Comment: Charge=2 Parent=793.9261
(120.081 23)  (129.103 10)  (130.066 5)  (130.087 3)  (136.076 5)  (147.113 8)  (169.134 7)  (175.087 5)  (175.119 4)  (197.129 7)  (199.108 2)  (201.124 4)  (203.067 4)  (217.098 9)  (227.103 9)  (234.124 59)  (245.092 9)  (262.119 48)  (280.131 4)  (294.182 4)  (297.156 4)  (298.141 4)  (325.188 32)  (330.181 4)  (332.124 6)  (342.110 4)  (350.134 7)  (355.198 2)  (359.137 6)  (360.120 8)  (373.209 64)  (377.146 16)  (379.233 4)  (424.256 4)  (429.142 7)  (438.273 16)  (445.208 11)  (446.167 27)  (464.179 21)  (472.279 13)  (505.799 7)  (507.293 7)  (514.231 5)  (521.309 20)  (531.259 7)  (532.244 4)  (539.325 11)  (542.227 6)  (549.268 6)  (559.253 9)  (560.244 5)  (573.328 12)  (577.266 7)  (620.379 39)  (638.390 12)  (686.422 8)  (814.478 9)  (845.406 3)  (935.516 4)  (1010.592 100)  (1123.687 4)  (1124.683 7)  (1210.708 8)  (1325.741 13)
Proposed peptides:
1. NFDSLPVQITVPEK | confident
Error: +1.6 ppm
Backbone bonds with an ion: 8 of 13
Taxon: Homo sapiens
Observed mass: 1585.838 Da
Order not fixed by the main ion series: N1-F2, P6-I9, P12-E13
Interpreted peaks:
(120.081 23)(F immonium)  (129.103 10)(y1-H2O)  (130.066 5)(?)  (130.087 3)(y1-NH3)  (136.076 5)(?)  (147.113 8)(y1)  (169.134 7)(internal-PV-CO)  (175.087 5)(?)  (175.119 4)(?)  (197.129 7)(internal-PV)  (199.108 2)(internal-PE-CO)  (201.124 4)(internal-SL)  (203.067 4)(internal-DS)  (217.098 9)(?)  (227.103 9)(internal-PE)  (234.124 59)(a2)  (245.092 9)(b2-NH3)  (262.119 48)(b2)  (280.131 4)(?)  (294.182 4)(?)  (297.156 4)(?)  (298.141 4)(?)  (325.188 32)(internal-PVQ)  (330.181 4)(?)  (332.124 6)(internal-FDS-H2O)  (342.110 4)(?)  (350.134 7)(internal-FDS)  (355.198 2)(y3-H2O)  (359.137 6)(b3-H2O)  (360.120 8)(b3-NH3)  (373.209 64)(y3)  (377.146 16)(b3)  (379.233 4)(?)  (424.256 4)(?)  (429.142 7)(?)  (438.273 16)(internal-LPVQ)  (445.208 11)(?)  (446.167 27)(b4-H2O)  (464.179 21)(b4)  (472.279 13)(y4)  (505.799 7)(y9++)  (507.293 7)(?)  (514.231 5)(?)  (521.309 20)(?)  (531.259 7)(?)  (532.244 4)(?)  (539.325 11)(internal-PVQIT)  (542.227 6)(?)  (549.268 6)(a5)  (559.253 9)(b5-H2O)  (560.244 5)(?)  (573.328 12)(y5)  (577.266 7)(b5)  (620.379 39)(?)  (638.390 12)(internal-PVQITV)  (686.422 8)(?)  (814.478 9)(?)  (845.406 3)(?)  (935.516 4)(?)  (1010.592 100)(y9)  (1123.687 4)(y10)  (1124.683 7)(?)  (1210.708 8)(y11)  (1325.741 13)(y12)

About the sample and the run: The sample analysed here came from Homo sapiens. Which fragmentation method? HCD.